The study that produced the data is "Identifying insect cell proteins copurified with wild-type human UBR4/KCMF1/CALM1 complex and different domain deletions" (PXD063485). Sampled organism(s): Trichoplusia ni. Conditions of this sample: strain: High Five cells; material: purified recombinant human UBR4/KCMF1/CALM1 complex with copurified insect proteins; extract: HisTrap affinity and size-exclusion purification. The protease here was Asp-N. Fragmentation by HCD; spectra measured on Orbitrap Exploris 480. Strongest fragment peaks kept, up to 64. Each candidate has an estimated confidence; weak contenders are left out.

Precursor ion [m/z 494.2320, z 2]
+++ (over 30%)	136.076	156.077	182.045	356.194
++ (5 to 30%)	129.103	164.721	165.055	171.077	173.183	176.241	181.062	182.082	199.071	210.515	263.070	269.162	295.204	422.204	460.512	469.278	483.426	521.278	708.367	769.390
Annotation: 156.077 = y1 +H, 269.162 = y2 +L, 356.194 = y3 +S, 469.278 = y4 +I, 263.070 = b2 +DM(ox), 708.367 = y6-NH3, 199.071 = b2-CH4SO
Possible identities:
#1 DM(ox)QQISLH	high
Mods: oxidation on M2 | Elemental formula: C40H66N12O15S | Error: +0.3 ppm | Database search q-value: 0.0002 | Order taken from the database: D1-M2